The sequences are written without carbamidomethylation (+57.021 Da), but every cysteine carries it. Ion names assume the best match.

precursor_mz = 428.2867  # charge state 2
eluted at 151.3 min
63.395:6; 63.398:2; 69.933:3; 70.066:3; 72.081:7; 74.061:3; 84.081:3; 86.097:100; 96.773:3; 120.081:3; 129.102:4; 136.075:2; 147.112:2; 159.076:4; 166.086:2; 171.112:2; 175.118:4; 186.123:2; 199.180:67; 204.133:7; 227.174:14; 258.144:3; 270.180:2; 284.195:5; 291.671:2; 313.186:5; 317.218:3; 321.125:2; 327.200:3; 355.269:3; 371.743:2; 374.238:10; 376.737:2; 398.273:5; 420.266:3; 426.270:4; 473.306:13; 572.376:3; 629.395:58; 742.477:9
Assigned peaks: [(86.097, "L/I immonium"), (199.180, "a2+"), (629.395, "y7+"), (227.174, "b2+"), (473.306, "y5+"), (374.238, "y4+"), (742.477, "y8+"), (72.081, "V immonium"), (204.133, "y2+"), (313.186, "internal-GVVG"), (284.195, "b3+"), (129.102, "y1-H2O+"), (572.376, "y6+"), (327.200, "internal-VGLG"), (84.081, "K-NH3 immonium"), (317.218, "y3+"), (147.112, "y1+"), (171.112, "internal-LG"), (270.180, "internal-LGV"), (186.123, "y2-H2O+"), (371.743, "y8++")]
Leading candidate: ILGVVGLGK (confidence 0.99)
Mods: none
Formula: C40H74N10O10
Error: -0.1 ppm
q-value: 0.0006
Observed mass: 854.559 Da

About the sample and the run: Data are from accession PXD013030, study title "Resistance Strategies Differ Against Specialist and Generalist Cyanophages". Digest: trypsin. Acquisition details: instrument Q Exactive, fragmentation HCD.